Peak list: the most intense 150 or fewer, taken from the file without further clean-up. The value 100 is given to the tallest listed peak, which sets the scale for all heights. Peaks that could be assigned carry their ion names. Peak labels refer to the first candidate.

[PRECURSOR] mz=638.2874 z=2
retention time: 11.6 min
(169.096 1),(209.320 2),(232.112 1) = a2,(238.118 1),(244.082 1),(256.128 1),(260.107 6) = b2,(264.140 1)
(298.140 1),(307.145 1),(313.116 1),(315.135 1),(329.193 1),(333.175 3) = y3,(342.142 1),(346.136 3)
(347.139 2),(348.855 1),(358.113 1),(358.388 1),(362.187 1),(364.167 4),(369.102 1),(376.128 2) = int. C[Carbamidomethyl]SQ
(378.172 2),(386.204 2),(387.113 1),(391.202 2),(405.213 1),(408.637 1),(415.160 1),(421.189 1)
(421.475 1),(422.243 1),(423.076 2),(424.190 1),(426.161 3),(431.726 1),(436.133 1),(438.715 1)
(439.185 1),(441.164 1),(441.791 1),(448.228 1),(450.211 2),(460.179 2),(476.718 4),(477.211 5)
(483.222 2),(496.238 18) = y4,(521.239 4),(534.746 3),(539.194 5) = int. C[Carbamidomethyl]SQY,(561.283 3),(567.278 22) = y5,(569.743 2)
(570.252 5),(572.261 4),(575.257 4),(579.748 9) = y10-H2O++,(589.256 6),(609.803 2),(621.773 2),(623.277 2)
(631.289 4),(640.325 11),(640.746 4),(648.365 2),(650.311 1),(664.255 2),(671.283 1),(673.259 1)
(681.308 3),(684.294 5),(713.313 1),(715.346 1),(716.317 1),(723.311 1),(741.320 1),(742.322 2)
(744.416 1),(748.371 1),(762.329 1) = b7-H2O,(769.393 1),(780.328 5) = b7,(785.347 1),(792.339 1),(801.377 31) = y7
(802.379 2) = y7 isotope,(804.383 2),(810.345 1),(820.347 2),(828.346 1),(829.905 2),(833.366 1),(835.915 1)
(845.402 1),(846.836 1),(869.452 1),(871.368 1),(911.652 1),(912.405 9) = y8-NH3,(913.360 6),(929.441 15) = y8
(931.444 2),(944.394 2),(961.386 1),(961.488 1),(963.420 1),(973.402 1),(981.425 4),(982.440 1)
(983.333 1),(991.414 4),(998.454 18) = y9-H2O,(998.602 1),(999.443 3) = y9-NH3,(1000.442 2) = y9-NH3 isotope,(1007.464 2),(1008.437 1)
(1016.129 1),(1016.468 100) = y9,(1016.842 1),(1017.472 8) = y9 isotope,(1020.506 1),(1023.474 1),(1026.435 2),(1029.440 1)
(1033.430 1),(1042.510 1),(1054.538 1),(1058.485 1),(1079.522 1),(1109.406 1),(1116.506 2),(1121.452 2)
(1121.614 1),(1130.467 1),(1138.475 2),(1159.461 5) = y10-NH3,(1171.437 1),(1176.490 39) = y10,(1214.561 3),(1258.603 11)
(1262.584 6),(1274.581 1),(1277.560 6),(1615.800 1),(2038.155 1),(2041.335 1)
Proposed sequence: VC[Carbamidomethyl]SQYAAYGEK
ID confidence: high
Modifications: carbamidomethylation on C2
Formula: C55H82N14O19S
Backbone bonds with an ion: 7 of 10
Taxon: Homo sapiens

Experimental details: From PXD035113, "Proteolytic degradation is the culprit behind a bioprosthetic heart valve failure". The biological source of the sample is Homo sapiens. The protein sample was treated with trypsin for digestion. Instrument: maXis.